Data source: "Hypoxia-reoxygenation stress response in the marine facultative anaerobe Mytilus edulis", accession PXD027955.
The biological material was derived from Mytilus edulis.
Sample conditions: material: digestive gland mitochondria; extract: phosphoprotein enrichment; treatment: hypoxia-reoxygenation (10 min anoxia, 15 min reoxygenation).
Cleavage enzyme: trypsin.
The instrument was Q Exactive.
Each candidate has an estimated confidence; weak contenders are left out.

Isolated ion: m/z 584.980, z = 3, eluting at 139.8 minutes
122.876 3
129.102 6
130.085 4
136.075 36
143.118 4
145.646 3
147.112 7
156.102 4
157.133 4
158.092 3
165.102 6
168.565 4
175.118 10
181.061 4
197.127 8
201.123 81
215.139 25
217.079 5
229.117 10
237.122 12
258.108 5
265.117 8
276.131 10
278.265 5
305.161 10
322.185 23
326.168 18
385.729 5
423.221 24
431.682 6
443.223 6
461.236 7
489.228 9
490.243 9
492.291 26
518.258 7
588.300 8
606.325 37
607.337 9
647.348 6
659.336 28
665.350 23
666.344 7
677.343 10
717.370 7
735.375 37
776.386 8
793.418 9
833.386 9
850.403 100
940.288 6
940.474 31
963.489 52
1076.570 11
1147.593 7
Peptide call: ELTYVAIIDENGIFR, firm, 99%
Mods: none
Formula: C80H125N19O25
Calculated monoisotopic mass: 1751.9094 Da
Matched intensity: 65%
Source protein: Uncharacterized protein (MEDL_53270, A0A8S3UF80)
Position in protein: 391-405
Observed mass: 1751.918 Da
Fragment ions:
136.08  imm(Y)
158.09  y1-NH3
175.12  y1
201.12  ID-CO internal
215.14  a2
229.12  ID internal
237.12  TY-CO internal
265.12  TY internal
305.16  y2-NH3
322.19  y2
326.17  b3-H2O
489.23  b4-H2O
492.29  y4
588.30  b5-H2O
659.34  b6-H2O
677.34  b6
717.37  y6-H2O
735.38  y6
850.40  y7
963.49  y8
1076.57  y9
1147.59  b10